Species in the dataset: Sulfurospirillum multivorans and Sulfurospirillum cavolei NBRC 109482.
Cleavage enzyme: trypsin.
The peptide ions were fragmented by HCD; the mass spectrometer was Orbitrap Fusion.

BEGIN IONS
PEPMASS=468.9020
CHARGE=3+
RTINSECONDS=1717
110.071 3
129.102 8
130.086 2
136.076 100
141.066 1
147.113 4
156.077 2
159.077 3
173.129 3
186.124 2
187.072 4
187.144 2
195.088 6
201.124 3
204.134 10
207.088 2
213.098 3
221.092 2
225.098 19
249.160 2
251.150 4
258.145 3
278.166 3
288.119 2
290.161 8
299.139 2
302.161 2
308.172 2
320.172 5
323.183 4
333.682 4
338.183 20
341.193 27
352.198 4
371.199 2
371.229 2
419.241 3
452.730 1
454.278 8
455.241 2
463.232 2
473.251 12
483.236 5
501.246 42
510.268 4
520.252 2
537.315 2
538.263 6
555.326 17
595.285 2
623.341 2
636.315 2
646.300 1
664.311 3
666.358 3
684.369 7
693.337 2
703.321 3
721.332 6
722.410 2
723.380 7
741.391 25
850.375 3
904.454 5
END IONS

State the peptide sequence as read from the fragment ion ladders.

Precursor m/z 468.9020 at 3+ works out to 1403.684 Da neutral mass.

In the y series, reading runs from the C-terminus and begins at water plus a proton (19.018):
y1 147.113: +128.095 = K
y2 204.134: +57.021 = G
y3 341.193: +137.059 = H
y4 454.278: +113.085 = L/I
y5 555.326: +101.048 = T
y6 684.369: +129.043 = E
y7 741.391: +57.022 = G
y8 904.454: +163.063 = Y
End of the y ladder to MH+: 500.24 = residues left unassigned

b ions read from the N-terminal end; the starting point is a proton (1.007):
b2 225.098: +224.091 = possibly H + S (order not shown)
b3 338.183: +113.085 = L/I
b4 501.246: +163.063 = Y
b5 664.311: +163.065 = Y
b6 721.332: +57.021 = G
b7 850.375: +129.043 = E

What the steps support is <gap 224.091>LYYGETLHGK; they leave the rest open. Any L could be I.

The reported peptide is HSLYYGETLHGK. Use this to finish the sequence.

224.091 Da is HS, whose residues add up to 224.091.
Calculated mass 1403.683 Da; observed 1403.684 Da.

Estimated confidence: 99%
Peak labels: y(1) at 147.11, y(2) at 204.13, y(3) at 341.19, y(4) at 454.28, y(5) at 555.33, y(5)++ at 278.17, y(6) at 684.37, y(7) at 741.39, y(7)++ at 371.20, y(8) at 904.45, y(8)++ at 452.73, b(2) at 225.10, b(3) at 338.18, b(4) at 501.25, b(5) at 664.31, b(6) at 721.33, b(7) at 850.38, y(1)-H2O at 129.10, y(1)-NH3 at 130.09, y(2)-H2O at 186.12, y(3)-H2O at 323.18, y(5)-H2O at 537.32, y(6)-H2O at 666.36, y(6)-H2O++ at 333.68, y(7)-H2O at 723.38, b(2)-H2O at 207.09, b(3)-H2O at 320.17, b(4)-H2O at 483.24, b(5)-H2O at 646.30, b(6)-H2O at 703.32, a(4) at 473.25, a(5) at 636.32, a(6) at 693.34, internal GE-CO at 159.08, internal SL-CO at 173.13, internal GE at 187.07, internal HG at 195.09, internal SL at 201.12, internal YG at 221.09, internal LH at 251.15, internal GET at 288.12, internal LHG at 308.17, internal TLH at 352.20, H immonium at 110.07, Y immonium at 136.08